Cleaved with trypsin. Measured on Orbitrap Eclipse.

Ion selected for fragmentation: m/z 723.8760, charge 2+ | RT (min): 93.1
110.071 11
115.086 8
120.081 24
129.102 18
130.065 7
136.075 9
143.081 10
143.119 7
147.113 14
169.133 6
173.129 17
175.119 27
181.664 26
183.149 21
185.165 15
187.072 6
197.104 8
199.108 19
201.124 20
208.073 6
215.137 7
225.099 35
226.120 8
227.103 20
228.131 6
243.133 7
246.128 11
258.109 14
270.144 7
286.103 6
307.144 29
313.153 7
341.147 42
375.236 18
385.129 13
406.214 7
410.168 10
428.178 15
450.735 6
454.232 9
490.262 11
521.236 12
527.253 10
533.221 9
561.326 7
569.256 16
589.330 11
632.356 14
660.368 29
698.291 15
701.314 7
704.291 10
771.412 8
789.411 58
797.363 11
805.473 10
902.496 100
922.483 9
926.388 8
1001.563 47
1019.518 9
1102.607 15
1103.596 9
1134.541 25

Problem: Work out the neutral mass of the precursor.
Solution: A neutral mass of 1445.737 Da follows from (m/z − 1.00728) × 2.

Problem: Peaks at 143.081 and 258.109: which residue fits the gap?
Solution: A residue mass of 115.027, that of aspartate (D), matches the observed gap of 115.028.

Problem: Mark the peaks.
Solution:
902.496 → y8
789.411 → y7
1001.563 → y9
660.368 → y6
175.119 → y1
375.236 → y3
428.178 → b5-H2O
1102.607 → y10
258.109 → b3
490.262 → y4
589.330 → y5
143.081 → b2
115.086 → a2

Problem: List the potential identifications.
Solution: AADSTVLEAVDSIR, 99%

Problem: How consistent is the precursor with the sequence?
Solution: Computed m/z 723.8754, giving +0.9 ppm error.

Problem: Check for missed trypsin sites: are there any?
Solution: None present.

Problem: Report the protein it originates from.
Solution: Conserved protein (Rv1867, P95148), residues 42 to 55.

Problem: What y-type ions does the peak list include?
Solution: y1, y3, y4, y5, y6, y7, y8, y9 and y10.